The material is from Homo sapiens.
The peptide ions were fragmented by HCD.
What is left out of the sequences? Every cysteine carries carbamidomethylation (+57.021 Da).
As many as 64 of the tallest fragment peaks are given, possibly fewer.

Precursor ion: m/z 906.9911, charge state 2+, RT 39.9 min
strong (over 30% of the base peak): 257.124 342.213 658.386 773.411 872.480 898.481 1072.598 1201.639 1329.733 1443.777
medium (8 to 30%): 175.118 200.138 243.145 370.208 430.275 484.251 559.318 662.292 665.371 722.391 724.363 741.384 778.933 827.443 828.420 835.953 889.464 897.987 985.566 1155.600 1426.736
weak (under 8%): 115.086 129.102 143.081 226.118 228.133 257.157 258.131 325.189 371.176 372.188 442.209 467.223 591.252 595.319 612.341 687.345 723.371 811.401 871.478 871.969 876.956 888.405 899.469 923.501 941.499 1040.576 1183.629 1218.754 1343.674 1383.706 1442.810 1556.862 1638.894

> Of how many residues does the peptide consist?
The peptide has 17 residues.

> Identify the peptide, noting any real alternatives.
1) AANINKESIVDVEGVVR - 0.99

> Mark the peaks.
[(115.086, "a2"), (143.081, "b2"), (175.118, "y1"), (200.138, "internal NI-CO"), (228.133, "internal NI"), (243.145, "internal NK"), (257.124, "b3"), (257.157, "y2-NH3"), (342.213, "a4"), (370.208, "b4"), (372.188, "internal NKE"), (430.275, "y4"), (467.223, "b5-NH3"), (484.251, "b5"), (559.318, "y5"), (595.319, "b6-NH3"), (612.341, "b6"), (658.386, "y6"), (665.371, "y12²⁺"), (722.391, "y13²⁺"), (723.371, "b7-H2O"), (724.363, "b7-NH3"), (741.384, "b7"), (773.411, "y7"), (778.933, "y14²⁺"), (811.401, "b8-NH3"), (827.443, "y15-NH3²⁺"), (828.420, "b8"), (835.953, "y15²⁺"), (871.478, "y16²⁺"), (872.480, "y8"), (897.987, "precursor-H2O²⁺"), (898.481, "precursor-NH3²⁺"), (941.499, "b9"), (985.566, "y9"), (1040.576, "b10"), (1072.598, "y10"), (1155.600, "b11"), (1183.629, "y11-H2O"), (1201.639, "y11"), (1329.733, "y12"), (1383.706, "b13"), (1426.736, "y13-NH3"), (1443.777, "y13"), (1556.862, "y14")]

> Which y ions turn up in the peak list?
y1, y4, y5, y6, y7, y8, y9, y10, y11, y12, y13, y14, y15 and y16.

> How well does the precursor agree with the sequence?
The mass error is -3.6 ppm, as the calculated m/z is 906.9943.

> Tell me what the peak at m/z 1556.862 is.
m/z 1556.862 represents y14, namely the last 14 residues (INKESIVDVEGVVR), charge 1+.

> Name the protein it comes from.
Aspartate--tRNA ligase, cytoplasmic (DARS1, P14868), residues 105 to 121.